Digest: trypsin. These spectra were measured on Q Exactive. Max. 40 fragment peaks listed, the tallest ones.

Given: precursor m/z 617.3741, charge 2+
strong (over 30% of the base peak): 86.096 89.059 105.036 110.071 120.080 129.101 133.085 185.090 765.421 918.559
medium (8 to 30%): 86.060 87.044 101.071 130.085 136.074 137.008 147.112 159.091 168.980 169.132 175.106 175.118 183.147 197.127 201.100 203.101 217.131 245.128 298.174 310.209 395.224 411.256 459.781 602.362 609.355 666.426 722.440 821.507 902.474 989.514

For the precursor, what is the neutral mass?
Taking the proton mass 1.00728 off the m/z and then multiplying by 2 gives 1232.734 Da.

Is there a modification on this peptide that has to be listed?
Negative.

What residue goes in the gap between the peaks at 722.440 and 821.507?
The interval measures 99.067 and matches valine (V), residue mass 99.068.

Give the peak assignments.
{"y1 +K": 147.112, "y3 +FT": 395.224, "y5 +TL": 609.355, "y6 +L": 722.440, "y7 +V": 821.507, "y7(2+)": 411.256, "y8 +P": 918.559, "y8(2+)": 459.781, "b2 +TT": 203.101, "y1-18": 129.101, "y1-17": 130.085, "b2-18": 185.090, "b3-18": 298.174, "a2": 175.106, "int. PV-28": 169.132, "int. PV": 197.127, "int. LPV": 310.209, "imm(L/I)": 86.096, "imm(F)": 120.080}

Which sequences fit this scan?
  TTLPVLTLFTK | firm